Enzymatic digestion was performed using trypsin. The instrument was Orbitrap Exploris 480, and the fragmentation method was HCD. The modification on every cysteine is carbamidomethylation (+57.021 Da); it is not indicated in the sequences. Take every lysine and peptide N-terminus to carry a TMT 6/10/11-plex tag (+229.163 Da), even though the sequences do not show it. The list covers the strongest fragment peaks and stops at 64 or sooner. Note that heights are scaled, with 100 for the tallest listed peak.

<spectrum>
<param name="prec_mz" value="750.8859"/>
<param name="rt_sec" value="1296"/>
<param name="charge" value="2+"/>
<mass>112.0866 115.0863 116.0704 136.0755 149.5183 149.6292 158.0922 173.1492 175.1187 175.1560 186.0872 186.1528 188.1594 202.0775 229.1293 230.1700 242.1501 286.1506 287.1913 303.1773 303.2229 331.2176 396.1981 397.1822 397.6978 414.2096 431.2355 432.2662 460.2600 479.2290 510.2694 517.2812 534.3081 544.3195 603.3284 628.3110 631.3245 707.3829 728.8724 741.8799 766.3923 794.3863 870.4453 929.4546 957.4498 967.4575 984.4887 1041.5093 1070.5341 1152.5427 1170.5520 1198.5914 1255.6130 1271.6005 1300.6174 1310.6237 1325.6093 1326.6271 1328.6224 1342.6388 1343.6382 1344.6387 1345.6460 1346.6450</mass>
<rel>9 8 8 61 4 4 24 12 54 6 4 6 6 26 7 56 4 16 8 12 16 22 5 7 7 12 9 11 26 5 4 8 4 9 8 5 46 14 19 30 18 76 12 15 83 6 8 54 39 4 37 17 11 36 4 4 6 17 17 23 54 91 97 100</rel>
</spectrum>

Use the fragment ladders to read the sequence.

The uncharged mass of the precursor at m/z 750.8859 (2+) is 1499.757 Da.

We read the y series from the C-terminus, starting from water plus a proton (19.018):
y1 175.1187: +156.1009 = R
y? 303.1773: +128.0586 = possibly Q, or A + G
y? 431.2355: +128.0582 = Q
y? 544.3195: +113.0840 = L/I
y? 707.3829: +163.0634 = Y
y? 870.4453: +163.0624 = Y
y? 984.4887: +114.0434 = N
y? 1041.5093: +57.0206 = G
y? 1170.5520: +129.0427 = E
Remaining mass between the last y ion and MH+: 330.21 = T with the terminal +229.16

Stepping through the b ions from the N-terminus, beginning from a proton (1.007):
b1 331.2176: +330.2103 = T with the terminal +229.16
b2 460.2600: +129.0424 = E
b3 517.2812: +57.0212 = G
b4 631.3245: +114.0433 = N
b5 794.3863: +163.0618 = Y
b6 957.4498: +163.0635 = Y
b7 1070.5341: +113.0843 = L/I
b8 1198.5914: +128.0573 = Q
b9 1255.6130: +57.0216 = G
MH+ minus water minus the last b ion: 227.14 = possibly A + R, or L/I + N, or Q + V

Given the precursor mass, the b ion at 1255.6130 and the y ion at 175.1187 break bonds that are 71.04 apart: A

This spectrum was matched to TEGNYYLQGAR, which has a computed mass of 1499.757 Da. The mass differences alone cannot distinguish L from I.

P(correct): 0.99
Peaks accounted for:
y1 175.1187
y3 303.1773
y4 431.2355
y5 544.3195
y6 707.3829
y7 870.4453
y8 984.4887
y9 1041.5093
y10 1170.5520
b1 331.2176
b2 460.2600
b3 517.2812
b4 631.3245
b5 794.3863
b6 957.4498
b7 1070.5341
b8 1198.5914
b9 1255.6130
y1-NH3 158.0922
y2-NH3 229.1293
y3-NH3 286.1506
y4-NH3 414.2096
y8-NH3 967.4575
y10-H2O 1152.5427
a1 303.2229
a2 432.2662
a4 603.3284
a5 766.3923
a6 929.4546
p-H2O(2+) 741.8799
internal QG 186.0872
internal LQ 242.1501
immonium R-NH3 112.0866
immonium Y 136.0755
whole tag 230.1700